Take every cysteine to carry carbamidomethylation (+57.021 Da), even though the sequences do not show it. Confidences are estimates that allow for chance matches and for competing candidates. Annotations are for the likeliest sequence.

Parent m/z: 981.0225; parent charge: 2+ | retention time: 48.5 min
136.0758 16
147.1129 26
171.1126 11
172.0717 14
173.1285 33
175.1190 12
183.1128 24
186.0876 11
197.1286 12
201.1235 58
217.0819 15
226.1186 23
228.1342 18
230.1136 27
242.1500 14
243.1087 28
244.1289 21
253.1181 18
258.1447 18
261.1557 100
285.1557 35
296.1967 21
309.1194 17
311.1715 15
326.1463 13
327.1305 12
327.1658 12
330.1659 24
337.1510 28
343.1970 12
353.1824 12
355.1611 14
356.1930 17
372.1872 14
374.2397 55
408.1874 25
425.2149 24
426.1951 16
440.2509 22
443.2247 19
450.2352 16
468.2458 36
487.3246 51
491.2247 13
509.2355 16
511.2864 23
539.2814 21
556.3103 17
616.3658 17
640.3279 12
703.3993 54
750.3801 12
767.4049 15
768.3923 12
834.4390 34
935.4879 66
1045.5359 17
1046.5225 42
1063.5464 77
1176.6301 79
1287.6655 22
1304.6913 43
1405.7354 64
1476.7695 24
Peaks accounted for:
  147.1129 y1
  171.1126 int(LG)
  172.0717 int(GN)
  173.1285 a2
  183.1128 b2-H2O
  186.0876 int(NA)
  201.1235 b2
  217.0819 int(SE)
  228.1342 int(LN)
  230.1136 int(TQ)
  242.1500 int(QI)
  243.1087 int(GNA)
  244.1289 y2-NH3
  258.1447 int(SLG)
  261.1557 y2
  285.1557 int(LGN)
  296.1967 b3-H2O
  330.1659 int(SEL)
  343.1970 int(TQI)
  356.1930 int(LGNA)
  372.1872 int(SLGN)
  374.2397 y3
  468.2458 b5-NH3
  487.3246 y4
  539.2814 b6-NH3
  556.3103 b6
  616.3658 y5
  640.3279 b7-NH3
  703.3993 y6
  767.4049 b8-H2O
  768.3923 b8-NH3
  834.4390 y7
  935.4879 y8
  1045.5359 y9-H2O
  1046.5225 y9-NH3
  1063.5464 y9
  1176.6301 y10
  1287.6655 y11-NH3
  1304.6913 y11
  1405.7354 y12
  1476.7695 y13
Best hit: LSLGNATQIQTMSELLNK (prob. 0.99)
Mods: none
Molecular formula: C83H145N23O29S
Calculated monoisotopic mass: 1960.0299 Da
Backbone bonds with an ion: 14 of 17
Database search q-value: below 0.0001
Species: Aliivibrio salmonicida

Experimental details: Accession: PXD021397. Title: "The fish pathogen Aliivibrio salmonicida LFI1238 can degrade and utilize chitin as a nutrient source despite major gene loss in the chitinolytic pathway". Sample: Aliivibrio salmonicida LFI1238. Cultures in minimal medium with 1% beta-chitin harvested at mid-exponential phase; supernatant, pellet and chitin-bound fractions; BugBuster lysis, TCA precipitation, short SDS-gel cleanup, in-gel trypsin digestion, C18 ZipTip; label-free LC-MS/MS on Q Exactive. Sample details: strain: LFI1238; medium: minimal medium with 1% beta-chitin as sole carbon source; time: mid-exponential phase. The peptides come from proteins digested with trypsin. Precursors were fragmented using HCD; instrument: Q Exactive.